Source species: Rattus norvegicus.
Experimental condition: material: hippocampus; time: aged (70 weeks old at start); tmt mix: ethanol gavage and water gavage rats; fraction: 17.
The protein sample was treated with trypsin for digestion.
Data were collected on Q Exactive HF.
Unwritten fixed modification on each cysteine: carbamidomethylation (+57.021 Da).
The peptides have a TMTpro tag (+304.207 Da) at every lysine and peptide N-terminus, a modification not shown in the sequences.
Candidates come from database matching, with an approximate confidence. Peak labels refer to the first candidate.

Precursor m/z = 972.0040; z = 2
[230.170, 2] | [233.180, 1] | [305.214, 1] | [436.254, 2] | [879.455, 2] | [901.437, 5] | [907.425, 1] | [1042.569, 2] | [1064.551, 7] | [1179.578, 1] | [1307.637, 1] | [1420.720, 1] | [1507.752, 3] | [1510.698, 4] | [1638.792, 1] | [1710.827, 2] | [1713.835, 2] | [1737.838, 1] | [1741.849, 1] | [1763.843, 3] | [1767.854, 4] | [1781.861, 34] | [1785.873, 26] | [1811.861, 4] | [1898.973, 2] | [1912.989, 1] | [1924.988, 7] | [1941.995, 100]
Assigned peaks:
1042.57,y8
1179.58,y9
1307.64,y10
1420.72,y11
1507.75,y12
436.25,b1
901.44,b5
305.21,intact tag
Interpretation: MSLQDTSGSATSK plus a sodium ion in place of a proton (+21.982 Da), site not determined - tentative